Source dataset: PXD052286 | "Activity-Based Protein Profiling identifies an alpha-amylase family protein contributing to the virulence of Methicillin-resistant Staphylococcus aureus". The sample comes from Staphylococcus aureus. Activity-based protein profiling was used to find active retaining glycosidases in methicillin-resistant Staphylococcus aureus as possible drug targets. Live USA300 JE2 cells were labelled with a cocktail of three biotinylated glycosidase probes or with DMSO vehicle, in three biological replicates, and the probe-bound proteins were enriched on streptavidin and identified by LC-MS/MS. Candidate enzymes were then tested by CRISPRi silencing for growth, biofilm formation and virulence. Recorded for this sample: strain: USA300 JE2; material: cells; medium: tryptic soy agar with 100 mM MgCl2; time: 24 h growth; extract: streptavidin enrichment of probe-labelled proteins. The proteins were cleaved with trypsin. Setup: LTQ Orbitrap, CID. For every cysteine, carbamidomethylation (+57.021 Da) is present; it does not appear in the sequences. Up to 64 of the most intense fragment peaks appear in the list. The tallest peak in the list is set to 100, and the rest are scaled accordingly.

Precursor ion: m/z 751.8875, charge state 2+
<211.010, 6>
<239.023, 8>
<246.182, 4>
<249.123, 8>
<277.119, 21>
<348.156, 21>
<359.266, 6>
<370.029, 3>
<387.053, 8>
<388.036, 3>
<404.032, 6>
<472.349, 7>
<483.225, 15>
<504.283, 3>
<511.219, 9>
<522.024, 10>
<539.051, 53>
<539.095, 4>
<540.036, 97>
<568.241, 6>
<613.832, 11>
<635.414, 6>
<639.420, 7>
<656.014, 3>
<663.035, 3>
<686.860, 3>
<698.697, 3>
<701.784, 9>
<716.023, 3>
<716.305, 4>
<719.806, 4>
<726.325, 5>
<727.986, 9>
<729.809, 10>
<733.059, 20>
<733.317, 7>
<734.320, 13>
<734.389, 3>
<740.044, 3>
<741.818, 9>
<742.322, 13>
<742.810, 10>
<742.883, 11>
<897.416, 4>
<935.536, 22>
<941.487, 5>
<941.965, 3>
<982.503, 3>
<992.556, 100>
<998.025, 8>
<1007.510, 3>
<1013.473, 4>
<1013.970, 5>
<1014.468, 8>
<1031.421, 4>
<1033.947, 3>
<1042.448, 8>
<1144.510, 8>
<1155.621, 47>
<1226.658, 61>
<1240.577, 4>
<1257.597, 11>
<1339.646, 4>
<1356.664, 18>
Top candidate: FEAYGWNYLLVK, probability 99%
PTMs: none
Calculated mass: 1501.7606 Da
Precursor mass error: -0.1 ppm
Intensity explained: 51%
Bonds covered: 9 of 11
Organism: Staphylococcus aureus
Measured neutral mass: 1501.760 Da
Residues whose order the peaks leave open: F1-E2, W6-N7
Matched peaks: 246.182 [y2] | 249.123 [a2] | 277.119 [b2] | 348.156 [b3] | 359.266 [y3] | 472.349 [y4] | 483.225 [a4] | 504.283 [internal-NYLL] | 511.219 [b4] | 568.241 [b5] | 613.832 [y10(2+)] | 635.414 [y5] | 742.883 [p-H2O(2+)] | 935.536 [y7] | 992.556 [y8] | 1031.421 [b8] | 1144.510 [b9] | 1155.621 [y9] | 1226.658 [y10] | 1240.577 [b10-NH3] | 1257.597 [b10] | 1339.646 [b11-NH3] | 1356.664 [b11]